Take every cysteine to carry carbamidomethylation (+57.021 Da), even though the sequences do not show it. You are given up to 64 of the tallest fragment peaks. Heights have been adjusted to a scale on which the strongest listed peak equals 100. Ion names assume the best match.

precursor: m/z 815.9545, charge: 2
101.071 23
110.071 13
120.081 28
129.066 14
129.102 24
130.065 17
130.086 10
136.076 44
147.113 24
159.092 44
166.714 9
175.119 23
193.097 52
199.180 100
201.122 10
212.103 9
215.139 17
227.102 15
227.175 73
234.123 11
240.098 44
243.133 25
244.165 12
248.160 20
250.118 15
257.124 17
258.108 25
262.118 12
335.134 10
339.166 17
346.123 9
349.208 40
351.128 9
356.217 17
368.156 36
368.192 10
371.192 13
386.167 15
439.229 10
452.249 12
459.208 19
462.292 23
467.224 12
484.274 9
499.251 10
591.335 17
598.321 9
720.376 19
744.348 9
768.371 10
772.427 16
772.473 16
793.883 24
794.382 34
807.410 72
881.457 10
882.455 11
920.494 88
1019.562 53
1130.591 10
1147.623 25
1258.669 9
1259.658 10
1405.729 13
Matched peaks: 147.113 is y1, 248.160 is y2, 349.208 is y3, 462.292 is y4, 591.335 is y5, 720.376 is y6, 807.410 is y7, 920.494 is y8, 1019.562 is y9, 1147.623 is y10, 227.175 is b2, 356.217 is b3, 484.274 is b4, 129.102 is y1-H2O, 130.086 is y1-NH3, 1130.591 is y10-NH3, 199.180 is a2, 201.122 is internal LS, 215.139 is internal LT, 240.098 is internal EQ-H2O, 243.133 is internal LE, 257.124 is internal QQ, 258.108 is internal EQ, 346.123 is internal SEE, 368.156 is internal EQQ-H2O, 371.192 is internal LEQ, 386.167 is internal EQQ, 459.208 is internal LSEE, 499.251 is internal LEQQ, 101.071 is immonium Q
Best hit: ILEQQVLSEELTTK, probability 0.99
Modifications: none
Molecular formula: C71H123N17O26
Calculated monoisotopic mass: 1629.8825 Da
Matched intensity: 61%
Cleavages seen: 12 of 13
From protein: Microtubule-actin cross-linking factor 1, isoforms 1/2/3/4/5 (MACF1, Q9UPN3)
Position in protein: 1464-1477
Protein's organism: Homo sapiens
Stretches of unproven order: none

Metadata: This one is from Homo sapiens. Experimental condition: clinical group: histologically normal; time: adult; material: lung; extract: basic reversed-phase peptide fractionation; method: basic reversed-phase fractionation, LTQ Orbitrap Velos; fraction: 10. Precursor fragmentation: HCD.